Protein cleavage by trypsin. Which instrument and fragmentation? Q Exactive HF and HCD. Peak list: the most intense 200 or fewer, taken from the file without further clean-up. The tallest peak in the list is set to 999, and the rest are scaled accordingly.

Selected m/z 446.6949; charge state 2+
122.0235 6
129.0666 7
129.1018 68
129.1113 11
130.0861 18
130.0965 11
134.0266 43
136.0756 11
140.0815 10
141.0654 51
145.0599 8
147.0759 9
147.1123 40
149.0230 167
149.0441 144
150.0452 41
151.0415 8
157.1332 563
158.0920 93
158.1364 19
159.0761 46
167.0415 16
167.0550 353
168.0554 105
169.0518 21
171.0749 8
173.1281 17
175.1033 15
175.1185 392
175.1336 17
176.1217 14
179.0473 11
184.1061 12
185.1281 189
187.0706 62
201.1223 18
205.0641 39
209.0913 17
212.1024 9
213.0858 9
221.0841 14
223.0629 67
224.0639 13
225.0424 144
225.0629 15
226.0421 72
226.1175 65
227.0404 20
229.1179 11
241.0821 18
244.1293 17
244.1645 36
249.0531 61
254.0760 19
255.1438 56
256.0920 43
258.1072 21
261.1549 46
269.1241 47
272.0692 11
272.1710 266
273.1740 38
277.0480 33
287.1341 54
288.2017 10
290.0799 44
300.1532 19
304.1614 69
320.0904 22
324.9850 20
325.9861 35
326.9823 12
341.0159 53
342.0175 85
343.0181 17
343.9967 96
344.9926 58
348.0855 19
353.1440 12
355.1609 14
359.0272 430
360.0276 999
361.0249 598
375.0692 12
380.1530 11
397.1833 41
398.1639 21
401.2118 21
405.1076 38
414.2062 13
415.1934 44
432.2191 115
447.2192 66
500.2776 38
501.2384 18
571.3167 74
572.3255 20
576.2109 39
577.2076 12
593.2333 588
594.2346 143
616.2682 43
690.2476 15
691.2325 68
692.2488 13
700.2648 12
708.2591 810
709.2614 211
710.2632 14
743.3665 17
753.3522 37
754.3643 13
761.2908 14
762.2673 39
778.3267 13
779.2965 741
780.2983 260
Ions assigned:
175.1185,y1 +R
304.1614,y2 +E
593.2333,y4 +C(cam)Q(deam)
708.2591,y5 +D
779.2965,y6 +A
185.1281,b2 +LA
300.1532,b3 +D
158.0920,y1-NH3
287.1341,y2-NH3
415.1934,y3-H2O
576.2109,y4-NH3
690.2476,y5-H2O
691.2325,y5-NH3
761.2908,y6-H2O
762.2673,y6-NH3
700.2648,b6-H2O
157.1332,a2
159.0761,int AD-CO
187.0706,int AD
290.0799,int C(cam)Q(deam)
405.1076,int DC(cam)Q(deam)
158.1364,a2 iso1
176.1217,y1 iso1
594.2346,y4 iso1
709.2614,y5 iso1
710.2632,y5 iso2
780.2983,y6 iso1
Candidates:
1. LADC(cam)Q(deam)ER (0.99)
Molecular formula: C34H57N11O15S | Matched intensity: 45% | Cleavages seen: 5 of 6 | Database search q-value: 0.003 | Residues the ladder does not order: C4-Q5